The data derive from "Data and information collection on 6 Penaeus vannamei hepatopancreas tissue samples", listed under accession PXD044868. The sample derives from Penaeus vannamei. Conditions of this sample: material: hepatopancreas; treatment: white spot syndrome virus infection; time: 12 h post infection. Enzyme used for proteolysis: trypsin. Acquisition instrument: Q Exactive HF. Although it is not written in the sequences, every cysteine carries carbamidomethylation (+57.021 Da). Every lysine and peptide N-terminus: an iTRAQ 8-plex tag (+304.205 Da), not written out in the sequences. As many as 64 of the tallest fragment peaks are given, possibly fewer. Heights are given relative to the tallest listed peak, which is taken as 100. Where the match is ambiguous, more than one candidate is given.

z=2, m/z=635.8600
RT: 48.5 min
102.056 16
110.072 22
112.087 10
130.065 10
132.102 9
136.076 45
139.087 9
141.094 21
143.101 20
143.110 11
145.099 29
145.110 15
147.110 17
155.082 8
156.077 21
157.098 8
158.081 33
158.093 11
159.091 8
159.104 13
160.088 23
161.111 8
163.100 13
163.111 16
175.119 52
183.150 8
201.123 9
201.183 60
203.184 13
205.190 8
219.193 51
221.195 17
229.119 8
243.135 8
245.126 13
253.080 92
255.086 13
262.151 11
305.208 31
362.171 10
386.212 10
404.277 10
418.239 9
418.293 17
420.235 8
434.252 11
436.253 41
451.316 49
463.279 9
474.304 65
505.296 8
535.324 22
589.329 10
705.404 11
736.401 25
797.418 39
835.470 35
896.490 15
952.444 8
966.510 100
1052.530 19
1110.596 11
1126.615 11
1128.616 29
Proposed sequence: MVFDVISR (prob. 99%)
Calculated monoisotopic mass: 1269.7058 Da
Precursor error: -0.3 ppm
Residues the ladder does not order: none
Annotation: 474.304: y4, 175.119: y1, 436.253: b1, 797.418: b4, 835.470: y7, 736.401: y6, 535.324: b2, 896.490: b5, 245.126: y2-NH3, 158.093: y1-NH3, 262.151: y2, 362.171: internal VFD, 589.329: y5, 112.087: imm. R-NH3, 418.239: y7^2+